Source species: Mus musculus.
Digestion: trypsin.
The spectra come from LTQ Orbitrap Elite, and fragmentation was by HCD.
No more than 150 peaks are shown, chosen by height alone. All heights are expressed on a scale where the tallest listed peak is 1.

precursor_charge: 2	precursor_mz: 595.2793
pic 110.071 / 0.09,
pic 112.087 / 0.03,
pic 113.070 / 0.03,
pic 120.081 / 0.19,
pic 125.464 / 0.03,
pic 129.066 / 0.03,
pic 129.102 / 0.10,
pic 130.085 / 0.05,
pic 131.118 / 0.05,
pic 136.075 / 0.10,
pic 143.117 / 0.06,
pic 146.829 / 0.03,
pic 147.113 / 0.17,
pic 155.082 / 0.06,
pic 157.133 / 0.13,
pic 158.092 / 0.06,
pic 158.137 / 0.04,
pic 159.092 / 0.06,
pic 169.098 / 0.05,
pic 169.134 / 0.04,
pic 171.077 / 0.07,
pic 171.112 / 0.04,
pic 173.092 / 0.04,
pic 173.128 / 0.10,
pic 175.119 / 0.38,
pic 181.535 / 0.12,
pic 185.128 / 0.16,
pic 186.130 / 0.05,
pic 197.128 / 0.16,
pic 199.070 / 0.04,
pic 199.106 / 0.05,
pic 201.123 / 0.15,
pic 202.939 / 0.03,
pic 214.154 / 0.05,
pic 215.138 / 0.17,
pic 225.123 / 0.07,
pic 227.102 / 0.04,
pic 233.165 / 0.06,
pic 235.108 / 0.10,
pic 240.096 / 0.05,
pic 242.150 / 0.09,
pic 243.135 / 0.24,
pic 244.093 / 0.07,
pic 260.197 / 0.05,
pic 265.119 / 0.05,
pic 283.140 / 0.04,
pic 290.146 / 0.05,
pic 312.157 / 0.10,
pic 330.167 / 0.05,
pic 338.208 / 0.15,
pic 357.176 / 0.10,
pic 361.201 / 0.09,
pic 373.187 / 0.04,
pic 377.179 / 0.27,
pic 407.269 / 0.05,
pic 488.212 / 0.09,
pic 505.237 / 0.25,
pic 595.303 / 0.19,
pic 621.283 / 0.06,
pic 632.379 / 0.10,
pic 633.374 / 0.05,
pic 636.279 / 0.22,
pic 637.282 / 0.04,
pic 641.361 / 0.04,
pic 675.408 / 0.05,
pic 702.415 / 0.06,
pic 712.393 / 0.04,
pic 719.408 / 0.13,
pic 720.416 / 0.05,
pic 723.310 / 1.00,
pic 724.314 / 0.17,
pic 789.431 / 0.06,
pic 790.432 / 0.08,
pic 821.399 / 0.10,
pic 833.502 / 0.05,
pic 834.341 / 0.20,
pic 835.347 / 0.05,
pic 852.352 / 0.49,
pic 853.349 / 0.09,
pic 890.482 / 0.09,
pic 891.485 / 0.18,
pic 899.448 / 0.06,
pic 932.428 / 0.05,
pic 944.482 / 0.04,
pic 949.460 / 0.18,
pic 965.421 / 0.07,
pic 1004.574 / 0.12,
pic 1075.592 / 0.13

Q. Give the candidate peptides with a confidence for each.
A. [Gln->pyro-Glu]-QILESMQSDR [99%]

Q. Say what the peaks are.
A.
- 175.119: y1 +R
- 290.146: y2 +D
- 377.179: y3 +S
- 505.237: y4 +Q
- 636.279: y5 +M
- 723.310: y6 +S
- 852.352: y7 +E
- 225.123: b2 +[Gln->pyro-Glu]-QI
- 338.208: b3 +L
- 158.092: y1-NH3
- 488.212: y4-NH3
- 834.341: y7-H2O
- 197.128: a2
- 312.157: int LES-H2O
- 330.167: int LES
- 112.087: imm(R-NH3)
- 637.282: y5 iso1
- 724.314: y6 iso1
- 835.347: y7-H2O iso1
- 853.349: y7 iso1

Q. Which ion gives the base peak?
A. The m/z 723.310 peak is y6, meaning the last 6 residues (SMQSDR), charge 1+.

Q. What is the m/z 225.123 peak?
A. You are looking at b2 at m/z 225.123, which corresponds to the first 2 residues (QI), charge 1+.